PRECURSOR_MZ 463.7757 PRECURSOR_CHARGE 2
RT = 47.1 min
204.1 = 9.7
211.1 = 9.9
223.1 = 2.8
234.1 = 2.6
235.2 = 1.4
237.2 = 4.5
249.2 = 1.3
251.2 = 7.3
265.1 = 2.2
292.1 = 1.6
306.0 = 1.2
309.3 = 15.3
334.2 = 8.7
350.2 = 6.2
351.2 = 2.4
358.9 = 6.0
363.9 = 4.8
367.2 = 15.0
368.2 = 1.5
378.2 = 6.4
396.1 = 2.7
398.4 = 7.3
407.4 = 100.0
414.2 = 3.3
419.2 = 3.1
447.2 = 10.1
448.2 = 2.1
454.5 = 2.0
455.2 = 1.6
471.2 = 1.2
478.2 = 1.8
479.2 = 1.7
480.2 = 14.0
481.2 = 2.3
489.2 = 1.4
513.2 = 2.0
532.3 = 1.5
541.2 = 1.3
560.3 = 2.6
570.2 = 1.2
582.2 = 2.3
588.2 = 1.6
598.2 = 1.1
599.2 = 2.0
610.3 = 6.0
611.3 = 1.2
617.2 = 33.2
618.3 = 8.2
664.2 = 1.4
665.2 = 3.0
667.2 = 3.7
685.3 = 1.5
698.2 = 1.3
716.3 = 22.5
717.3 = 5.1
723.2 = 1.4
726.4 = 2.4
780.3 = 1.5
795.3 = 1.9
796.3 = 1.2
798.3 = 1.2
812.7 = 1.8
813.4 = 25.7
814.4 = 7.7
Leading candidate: LPVHLYGK
Probability correct: 99%
Elemental formula: C45H71N11O10
Bond coverage: 6 of 7
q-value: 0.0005
Organism: Bacillus subtilis
Precursor neutral mass: 925.537 Da
Stretches of unproven order: G7-K8
Interpreted peaks: y2 204.1, b2 211.1, y5(2+) 309.3, y3 367.2, y3 isotope 368.2, y7(2+) 407.4, a4 419.2, b4 447.2, b4 isotope 448.2, y4 480.2, y4 isotope 481.2, b5 560.3, y5 617.2, y5 isotope 618.3, y6 716.3, y6 isotope 717.3, y7 813.4, y7 isotope 814.4

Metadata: The analysed material came from Bacillus subtilis subsp. subtilis NCIB 3610 = ATCC 6051 = DSM 10. Digest: trypsin. Fragmentation was done with HCD. Fragment masses are of low resolution, good to about 0.5 m/z.